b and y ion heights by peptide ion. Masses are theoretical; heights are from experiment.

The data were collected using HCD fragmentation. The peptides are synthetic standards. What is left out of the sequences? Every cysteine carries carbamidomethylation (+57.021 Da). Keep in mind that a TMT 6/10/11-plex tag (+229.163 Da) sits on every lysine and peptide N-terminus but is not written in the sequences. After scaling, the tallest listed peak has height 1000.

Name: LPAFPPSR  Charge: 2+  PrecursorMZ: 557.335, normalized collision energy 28
175.119 130 = y1 / 343.254 1000 = b1 / 359.204 10 = y3 / 386.211 30 = y7(2+) / 456.257 90 = y4 / 511.344 60 = b3 / 603.325 30 = y5 / 658.413 270 = b4 / 674.362 20 = y6 / 771.415 890 = y7 /
939.550 40 = b7

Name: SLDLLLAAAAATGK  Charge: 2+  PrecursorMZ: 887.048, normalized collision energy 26
317.202 110 = b1 / 376.276 640 = y1 / 430.286 180 = b2 / 433.297 400 = y2 / 534.345 570 = y3 / 545.313 1000 = b3 / 605.382 620 = y4 / 658.397 380 = b4 / 676.419 690 = y5 / 747.456 720 = y6 /
771.481 890 = b5 / 818.493 980 = y7 / 884.565 910 = b6 / 889.530 970 = y8 / 955.603 880 = b7 / 1002.615 680 = y9 / 1026.640 650 = b8 / 1097.677 580 = b9 / 1115.699 350 = y10 / 1168.714 480 = b10 /
1228.783 760 = y11 / 1239.751 270 = b11 / 1340.799 170 = b12 / 1343.810 180 = y12 / 1397.820 200 = b13

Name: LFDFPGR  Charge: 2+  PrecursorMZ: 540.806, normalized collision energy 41
175.119 370 = y1 / 232.140 30 = y2 / 329.193 190 = y3 / 343.254 230 = b1 / 476.262 990 = y4 / 490.323 130 = b2 / 591.289 40 = y5 / 605.350 1000 = b3 / 738.357 90 = y6 / 752.418 180 = b4 /
849.471 20 = b5

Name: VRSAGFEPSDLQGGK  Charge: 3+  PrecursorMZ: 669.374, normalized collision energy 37
217.152 20 = y2(2+) / 243.174 10 = b2(2+) / 245.663 10 = y3(2+) / 286.690 20 = b3(2+) / 309.692 10 = y4(2+) / 329.239 20 = b1 / 350.719 20 = b5(2+) / 376.276 150 = y1 / 424.253 50 = b6(2+) / 433.297 140 = y2 /
485.340 10 = b2 / 488.774 360 = b7(2+) / 490.319 660 = y3 / 515.790 50 = y8(2+) / 537.301 80 = b8(2+) / 572.372 20 = b3 / 580.817 80 = b9(2+) / 618.377 330 = y4 / 638.330 1000 = b10(2+) / 694.872 110 = b11(2+) /
731.461 180 = y5 / 758.901 110 = b12(2+) / 787.412 20 = b13(2+) / 846.488 80 = y6 / 847.499 70 = b6 / 933.520 60 = y7 / 976.541 230 = b7 / 1030.573 130 = y8 / 1160.626 20 = b9 / 1275.653 220 = b10 /
1388.737 40 = b11

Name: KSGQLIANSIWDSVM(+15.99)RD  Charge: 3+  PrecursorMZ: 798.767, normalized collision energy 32
290.146 30 = y2 / 294.218 30 = b1(2+) / 337.734 30 = b2(2+) / 366.244 50 = b3(2+) / 430.274 460 = b4(2+) / 437.181 20 = y3 / 486.816 1000 = b5(2+) / 536.250 10 = y4 / 543.358 890 = b6(2+) / 578.876 570 = b7(2+) /
587.428 40 = b1 / 623.282 260 = y5 / 635.898 470 = b8(2+) / 679.414 510 = b9(2+) / 731.482 20 = b3 / 735.956 220 = b10(2+) / 738.309 100 = y6 / 828.995 50 = b11(2+) / 859.540 60 = b4 / 886.509 220 = b12(2+) /
924.388 190 = y7 / 930.025 40 = b13(2+) / 972.624 80 = b5 / 979.559 20 = b14(2+) / 1037.472 50 = y8 / 1085.708 50 = b6 / 1124.504 40 = y9 / 1156.745 30 = b7 / 1238.547 70 = y10 / 1309.584 100 = y11 /
1422.668 10 = y12 / 1470.904 10 = b10

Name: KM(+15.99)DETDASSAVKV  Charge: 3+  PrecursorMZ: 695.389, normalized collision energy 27
425.249 730 = b3(2+) / 475.344 360 = y2 / 489.770 190 = b4(2+) / 540.294 80 = b5(2+) / 574.413 340 = y3 / 597.807 1000 = b6(2+) / 633.326 270 = b7(2+) / 645.450 200 = y4 / 676.842 230 = b8(2+) / 720.358 70 = b9(2+) /
732.482 220 = y5 / 755.877 170 = b10(2+) / 805.411 150 = b11(2+) / 819.514 240 = y6 / 890.551 460 = y7 / 1005.578 100 = y8 / 1106.625 130 = y9 / 1235.668 130 = y10

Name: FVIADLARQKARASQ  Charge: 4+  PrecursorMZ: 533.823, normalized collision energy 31
147.076 20 = y1 / 234.108 20 = y2 / 377.239 20 = b1 / 453.279 1000 = y10(3+) / 476.307 80 = b2 / 491.621 10 = y11(3+) / 509.304 40 = y7(2+) / 515.300 10 = y12(3+) / 552.995 10 = y13(3+) / 558.342 20 = b8(2+) /
586.018 20 = y14(3+) / 589.391 50 = b3 / 775.455 250 = b5

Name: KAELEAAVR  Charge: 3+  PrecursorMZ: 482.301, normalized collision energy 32
175.119 610 = y1 / 274.187 10 = y2 / 294.218 110 = b1(2+) / 329.736 80 = b2(2+) / 394.258 340 = b3(2+) / 416.262 220 = y4 / 450.800 110 = b4(2+) / 515.321 510 = b5(2+) / 545.304 90 = y5 / 550.839 640 = b6(2+) /
586.358 1000 = b7(2+) / 635.892 280 = b8(2+) / 658.388 200 = y6 / 787.431 60 = y7 / 858.468 120 = y8 / 1171.709 30 = b7

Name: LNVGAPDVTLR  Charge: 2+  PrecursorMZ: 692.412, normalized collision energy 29
175.119 290 = y1 / 288.203 40 = y2 / 343.254 320 = b1 / 389.251 40 = y3 / 457.297 180 = b2 / 488.319 1000 = y4 / 556.366 180 = b3 / 613.387 90 = b4 / 684.424 550 = b5 / 700.399 160 = y6 /
771.436 30 = y7 / 828.457 260 = y8 / 896.504 720 = b7 / 927.526 110 = y9 / 995.572 70 = b8 / 1041.569 280 = y10 / 1096.620 70 = b9 / 1209.704 100 = b10

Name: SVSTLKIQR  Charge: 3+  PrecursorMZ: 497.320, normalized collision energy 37
175.119 540 = y1 / 303.178 40 = y2 / 317.202 130 = b1 / 387.263 40 = y4(2+) / 416.271 150 = b2 / 443.805 40 = y5(2+) / 494.329 30 = y6(2+) / 503.303 130 = b3 / 537.845 1000 = y7(2+) / 587.379 160 = y8(2+) /
594.392 320 = b7(2+) / 604.350 270 = b4 / 658.421 370 = b8(2+) / 717.434 130 = b5 / 773.519 30 = y4 / 886.604 40 = y5 / 987.651 40 = y6 / 1074.683 70 = y7